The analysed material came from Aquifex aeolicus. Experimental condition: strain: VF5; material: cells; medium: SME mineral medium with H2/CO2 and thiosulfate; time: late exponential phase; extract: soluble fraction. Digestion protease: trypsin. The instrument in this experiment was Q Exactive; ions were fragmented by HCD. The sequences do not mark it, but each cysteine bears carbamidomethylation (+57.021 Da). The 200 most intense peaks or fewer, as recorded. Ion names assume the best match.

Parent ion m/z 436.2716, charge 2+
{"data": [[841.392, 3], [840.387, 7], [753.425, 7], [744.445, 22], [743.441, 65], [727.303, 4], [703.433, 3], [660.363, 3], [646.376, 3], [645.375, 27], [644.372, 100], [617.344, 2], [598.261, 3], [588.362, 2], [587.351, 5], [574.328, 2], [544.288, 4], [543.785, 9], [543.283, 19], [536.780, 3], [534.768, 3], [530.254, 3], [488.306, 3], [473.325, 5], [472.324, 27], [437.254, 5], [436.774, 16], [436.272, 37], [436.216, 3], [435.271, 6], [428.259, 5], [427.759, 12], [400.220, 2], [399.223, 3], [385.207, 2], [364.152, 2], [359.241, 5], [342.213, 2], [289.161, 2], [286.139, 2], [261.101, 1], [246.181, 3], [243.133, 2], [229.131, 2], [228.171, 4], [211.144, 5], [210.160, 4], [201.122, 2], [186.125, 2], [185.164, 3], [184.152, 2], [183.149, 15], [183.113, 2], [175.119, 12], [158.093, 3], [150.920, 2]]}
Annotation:
- 158.093: y1-NH3+
- 175.119: y1+
- 210.160: b2-H2O+
- 211.144: b2-NH3+
- 228.171: b2+
- 229.131: y2-NH3+
- 286.139: GDI internal
- 342.213: y3-NH3+
- 359.241: y3+
- 385.207: VGDI internal
- 399.223: GDII internal
- 400.220: b4+
- 427.759: precursor-NH3++
- 428.259: precursor-NH3++ 13C
- 436.272: precursor++
- 436.774: precursor++ 13C
- 472.324: y4+
- 473.325: y4+ 13C
- 587.351: y5+
- 644.372: y6+
- 645.375: y6+ 13C
- 646.376: y6+ 13C2
- 743.441: y7+
- 744.445: y7+ 13C
Putative peptide: KVGDIIAR
Probability correct: 99%
Other candidates: -
Mods: none
Elemental formula: C38H70N12O11
Calculated monoisotopic mass: 870.5287 Da
Error: -0.1 ppm
Intensity explained: 74%
Bonds covered: 6 of 7
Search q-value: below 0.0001
Species: Aquifex aeolicus
Residues whose order the peaks leave open: I6-A7